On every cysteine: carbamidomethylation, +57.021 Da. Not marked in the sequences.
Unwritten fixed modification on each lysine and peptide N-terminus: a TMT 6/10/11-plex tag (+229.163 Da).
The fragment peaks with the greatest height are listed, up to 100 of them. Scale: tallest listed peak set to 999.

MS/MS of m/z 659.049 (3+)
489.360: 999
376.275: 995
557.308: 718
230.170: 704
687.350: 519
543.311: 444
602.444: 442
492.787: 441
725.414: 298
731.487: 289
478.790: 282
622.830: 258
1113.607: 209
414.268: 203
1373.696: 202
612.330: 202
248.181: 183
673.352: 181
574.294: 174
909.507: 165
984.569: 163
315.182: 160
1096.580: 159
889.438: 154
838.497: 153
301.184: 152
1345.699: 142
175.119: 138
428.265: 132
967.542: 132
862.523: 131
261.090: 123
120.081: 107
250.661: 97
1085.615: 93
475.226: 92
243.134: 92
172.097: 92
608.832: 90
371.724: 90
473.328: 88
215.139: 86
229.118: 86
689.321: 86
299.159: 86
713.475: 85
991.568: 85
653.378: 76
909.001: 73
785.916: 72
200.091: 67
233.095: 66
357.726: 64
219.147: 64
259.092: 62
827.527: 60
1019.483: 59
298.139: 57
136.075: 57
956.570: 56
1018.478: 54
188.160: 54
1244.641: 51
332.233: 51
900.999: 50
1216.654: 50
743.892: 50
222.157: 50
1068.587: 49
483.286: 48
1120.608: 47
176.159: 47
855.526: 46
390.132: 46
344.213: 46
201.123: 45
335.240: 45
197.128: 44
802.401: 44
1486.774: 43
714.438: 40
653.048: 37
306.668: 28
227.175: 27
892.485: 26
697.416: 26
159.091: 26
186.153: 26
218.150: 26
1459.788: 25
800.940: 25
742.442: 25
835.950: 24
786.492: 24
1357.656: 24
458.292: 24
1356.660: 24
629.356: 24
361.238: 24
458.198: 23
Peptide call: NRELLEEMEILK
How sure: almost certain, 99%
Explained intensity: 69%
Backbone bonds with an ion: 11 of 11
Protein's organism: Homo sapiens
Measured neutral mass: 1974.125 Da
Interpreted peaks: 215.139 is int. EL-CO, 227.175 is int. LL, 230.170 is whole tag, 233.095 is int. EM-CO, 243.134 is int. EL, 250.661 is b2²⁺, 259.092 is int. EE, 261.090 is int. EM, 306.668 is b3-NH3²⁺, 315.182 is b3²⁺, 344.213 is b1, 371.724 is b4²⁺, 376.275 is y1, 390.132 is int. EEM, 428.265 is b5²⁺, 483.286 is b2-NH3, 489.360 is y2, 492.787 is b6²⁺, 557.308 is b7²⁺, 602.444 is y3, 608.832 is y8-NH3²⁺, 612.330 is b3-NH3, 622.830 is b8²⁺, 629.356 is b3, 653.048 is precursor-H2O³⁺, 653.378 is precursor-NH3³⁺, 687.350 is b9²⁺, 713.475 is y4-H2O, 725.414 is b4-NH3, 731.487 is y4, 742.442 is b4, 743.892 is b10²⁺, 827.527 is a5, 838.497 is b5-NH3, 855.526 is b5, 862.523 is y5, 956.570 is a6, 967.542 is b6-NH3, 984.569 is b6, 991.568 is y6, 1085.615 is a7, 1096.580 is b7-NH3, 1113.607 is b7, 1120.608 is y7, 1216.654 is a8, 1244.641 is b8, 1345.699 is a9, 1356.660 is b9-NH3, 1357.656 is b9-NH3 M+1, 1373.696 is b9, 1486.774 is b10

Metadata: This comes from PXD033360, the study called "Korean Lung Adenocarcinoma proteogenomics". In terms of species, the sample is from Homo sapiens. Sample conditions: material: lung tissue; clinical group: never-smoker lung adenocarcinoma without EGFR or ALK alteration; extract: tryptic peptides, high-pH reversed-phase fraction, global proteome; fraction: 12. The digestion used trypsin. For these measurements the instrument was Q Exactive and fragmentation was done by HCD.